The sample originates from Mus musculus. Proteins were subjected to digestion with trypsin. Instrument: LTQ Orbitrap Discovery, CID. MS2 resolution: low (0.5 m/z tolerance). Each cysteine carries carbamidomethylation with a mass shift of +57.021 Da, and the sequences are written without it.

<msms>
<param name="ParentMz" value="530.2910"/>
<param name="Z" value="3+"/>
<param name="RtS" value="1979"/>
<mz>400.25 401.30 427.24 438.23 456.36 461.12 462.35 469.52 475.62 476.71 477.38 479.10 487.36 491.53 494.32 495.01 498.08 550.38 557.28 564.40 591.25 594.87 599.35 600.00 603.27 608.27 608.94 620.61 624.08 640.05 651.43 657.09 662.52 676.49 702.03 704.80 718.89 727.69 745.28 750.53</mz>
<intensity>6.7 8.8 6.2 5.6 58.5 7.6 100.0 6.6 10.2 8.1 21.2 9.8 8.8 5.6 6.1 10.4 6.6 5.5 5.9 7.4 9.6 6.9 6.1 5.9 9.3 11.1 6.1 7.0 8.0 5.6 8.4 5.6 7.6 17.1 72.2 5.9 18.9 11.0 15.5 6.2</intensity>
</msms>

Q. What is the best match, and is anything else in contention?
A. VSTSSVVEGKELPTR - fairly confident

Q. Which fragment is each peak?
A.
* 456.36 = y8-H2O(2+)
* 462.35 = b5
* 564.40 = y10(2+)
* 608.94 = b12(2+)
* 651.43 = y12(2+)
* 702.03 = y13(2+)
* 745.28 = y14(2+)

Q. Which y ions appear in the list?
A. y10, y12, y13 and y14.

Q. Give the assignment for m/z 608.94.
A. m/z 608.94 is identified as b12(2+), representing the first 12 residues (VSTSSVVEGKEL), charge 2+.

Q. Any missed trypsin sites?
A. 1: after K10.

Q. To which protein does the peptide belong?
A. Ryanodine receptor 2 (Ryr2, E9Q401), residues 4520 to 4534.